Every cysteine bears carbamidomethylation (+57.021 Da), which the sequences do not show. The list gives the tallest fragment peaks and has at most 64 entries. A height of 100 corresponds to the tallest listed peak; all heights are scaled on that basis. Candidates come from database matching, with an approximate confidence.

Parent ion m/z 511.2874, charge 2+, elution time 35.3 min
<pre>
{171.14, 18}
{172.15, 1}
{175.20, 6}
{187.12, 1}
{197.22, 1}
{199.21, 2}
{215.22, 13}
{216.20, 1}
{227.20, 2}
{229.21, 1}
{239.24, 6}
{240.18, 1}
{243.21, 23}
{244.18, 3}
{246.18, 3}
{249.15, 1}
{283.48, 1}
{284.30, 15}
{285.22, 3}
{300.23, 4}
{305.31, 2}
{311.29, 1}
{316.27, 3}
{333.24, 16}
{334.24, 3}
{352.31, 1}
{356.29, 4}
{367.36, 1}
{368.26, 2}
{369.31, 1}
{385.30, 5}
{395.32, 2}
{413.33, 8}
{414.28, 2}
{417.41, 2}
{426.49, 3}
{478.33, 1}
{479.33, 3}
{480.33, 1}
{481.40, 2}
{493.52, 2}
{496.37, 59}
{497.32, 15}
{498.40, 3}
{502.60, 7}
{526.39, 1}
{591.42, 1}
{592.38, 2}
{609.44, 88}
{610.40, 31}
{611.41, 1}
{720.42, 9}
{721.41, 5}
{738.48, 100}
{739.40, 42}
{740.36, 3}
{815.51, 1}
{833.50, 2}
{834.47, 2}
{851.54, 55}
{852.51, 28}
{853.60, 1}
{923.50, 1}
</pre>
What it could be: {"GLLELYSAR": "99%"}
PTMs: none
Matched intensity: 83%
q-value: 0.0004
Neutral mass: 1020.560 Da
Stretches of unproven order: G1-L2
What each peak is:
171.14 → b2
175.20 → y1
246.18 → y2
284.30 → b3
305.31 → y5++
316.27 → y3-NH3
333.24 → y3
385.30 → a4
413.33 → b4
414.28 → b4 isotope
426.49 → y7++
479.33 → y4-NH3
496.37 → y4
497.32 → y4 isotope
502.60 → p-H2O++
609.44 → y5
610.40 → y5 isotope
720.42 → y6-H2O
738.48 → y6
739.40 → y6 isotope
833.50 → y7-H2O
851.54 → y7
852.51 → y7 isotope

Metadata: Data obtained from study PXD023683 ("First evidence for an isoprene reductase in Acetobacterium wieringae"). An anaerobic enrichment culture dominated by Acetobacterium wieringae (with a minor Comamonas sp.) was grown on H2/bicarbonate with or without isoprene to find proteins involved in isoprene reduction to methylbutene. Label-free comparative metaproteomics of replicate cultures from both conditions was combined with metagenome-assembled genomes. Conditions of this sample: organism: enrichment culture (Acetobacterium wieringae and Comamonas sp.); material: cells; medium: H2/bicarbonate minimal medium; treatment: isoprene; time: 10 days. Proteolysis: trypsin. Setup: Orbitrap Fusion Lumos, HCD. Fragments were measured at unit resolution, so match them within 0.5 m/z.